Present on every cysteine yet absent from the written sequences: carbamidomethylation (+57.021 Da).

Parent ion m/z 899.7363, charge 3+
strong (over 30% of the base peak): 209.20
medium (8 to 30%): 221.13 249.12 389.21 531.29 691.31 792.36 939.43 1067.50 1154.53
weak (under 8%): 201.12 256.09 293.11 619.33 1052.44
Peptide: TFINAACSGEYESLSQFTCAANQK (90%)
Elemental formula: C114H173N31O41S2
Monoisotopic mass: 2696.1847 Da
Error: +0.9 ppm
Matched intensity: 55%
Bond coverage: 8 of 23
Taxon: Dictyostelium discoideum
Residues whose order the peaks leave open: T1-F2, I3-L14, N22-K24
Assignments: 201.12 -> internal-SL | 221.13 -> a2 | 249.12 -> b2 | 293.11 -> internal-EY | 389.21 -> y3 | 531.29 -> y5 | 691.31 -> y6 | 792.36 -> y7 | 939.43 -> y8 | 1067.50 -> y9 | 1154.53 -> y10

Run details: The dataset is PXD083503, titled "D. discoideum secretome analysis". organism=Dictyostelium discoideum. Sample conditions: material: culture supernatant (secretome); treatment: starvation; time: 6 h; medium: phosphate buffer-sorbitol with 100 µM CaCl2. The protein sample was treated with trypsin for digestion. Spectrometer: Q Exactive.